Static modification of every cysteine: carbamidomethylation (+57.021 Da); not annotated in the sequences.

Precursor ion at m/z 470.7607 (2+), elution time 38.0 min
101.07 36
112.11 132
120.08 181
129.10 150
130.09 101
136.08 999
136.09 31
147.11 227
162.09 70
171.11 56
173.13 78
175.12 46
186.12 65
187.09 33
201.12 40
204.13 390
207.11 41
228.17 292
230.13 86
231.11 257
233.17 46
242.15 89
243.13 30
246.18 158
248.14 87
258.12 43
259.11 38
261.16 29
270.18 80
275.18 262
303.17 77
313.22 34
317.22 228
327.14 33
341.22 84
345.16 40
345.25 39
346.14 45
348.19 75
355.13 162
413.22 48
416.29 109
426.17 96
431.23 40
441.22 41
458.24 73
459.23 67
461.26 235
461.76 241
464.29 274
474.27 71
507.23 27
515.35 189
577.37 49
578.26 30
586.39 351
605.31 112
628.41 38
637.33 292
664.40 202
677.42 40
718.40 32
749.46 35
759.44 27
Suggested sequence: (fo)-YYAVAVVK
Certainty: 80%
Other contenders: none close
Explained peaks:
129.10: y1-H2O+
130.09: y1-NH3+
136.08: imm Y
147.11: y1+
228.17: y2-H2O+
242.15: internal-AVA
246.18: y2+
270.18: internal-VAV
327.14: a2+
341.22: internal-AVAV
345.25: y3+
355.13: b2+
416.29: y4+
426.17: b3+
507.23: b4-H2O+
515.35: y5+
578.26: b5-H2O+
586.39: y6+
749.46: y7+

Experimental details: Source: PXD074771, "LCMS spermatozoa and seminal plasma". The sample analysed here came from Equus caballus. Conditions of this sample: material: spermatozoa (semen pellet). Peptides were produced with trypsin as the protease. The mass spectrometer used was Q Exactive HF, with HCD as the fragmentation method.